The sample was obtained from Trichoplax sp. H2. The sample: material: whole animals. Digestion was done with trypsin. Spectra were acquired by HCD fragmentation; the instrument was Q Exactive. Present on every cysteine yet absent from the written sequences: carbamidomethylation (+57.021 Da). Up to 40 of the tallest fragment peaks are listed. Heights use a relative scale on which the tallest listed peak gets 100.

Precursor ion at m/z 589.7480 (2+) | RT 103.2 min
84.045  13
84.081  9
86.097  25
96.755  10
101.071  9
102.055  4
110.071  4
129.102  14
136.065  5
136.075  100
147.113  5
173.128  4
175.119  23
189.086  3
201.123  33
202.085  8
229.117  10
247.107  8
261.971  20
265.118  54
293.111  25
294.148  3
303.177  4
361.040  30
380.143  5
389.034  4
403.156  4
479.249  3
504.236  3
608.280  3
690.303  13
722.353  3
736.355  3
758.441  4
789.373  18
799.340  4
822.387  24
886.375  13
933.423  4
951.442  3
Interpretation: YESLCTMM(ox)K
Posterior probability: 0.90
Other possibilities: YESLCTM(ox)MK - 0.10
Too few site-determining ions to place the modification firmly.
Modified residues: oxidation on M8
Elemental formula: C48H79N11O17S3
Theoretical neutral mass: 1177.4818 Da
Mass error: -0.3 ppm
Share of listed intensity explained: 58%
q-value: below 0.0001
Measured neutral mass: 1177.481 Da
Order not fixed by the main ion series: Y1-E2, L4-M7
Labelled peaks under the best match:
84.045,Imm-E-H2O
84.081,Imm-K-NH3
86.097,Imm-L/I
102.055,Imm-E
129.102,y1-H2O
136.075,Imm-Y
147.113,y1
173.128,internal SL-CO
201.123,internal SL
265.118,a2
293.111,b2
294.148,y2
380.143,b3
799.340,y6
886.375,y7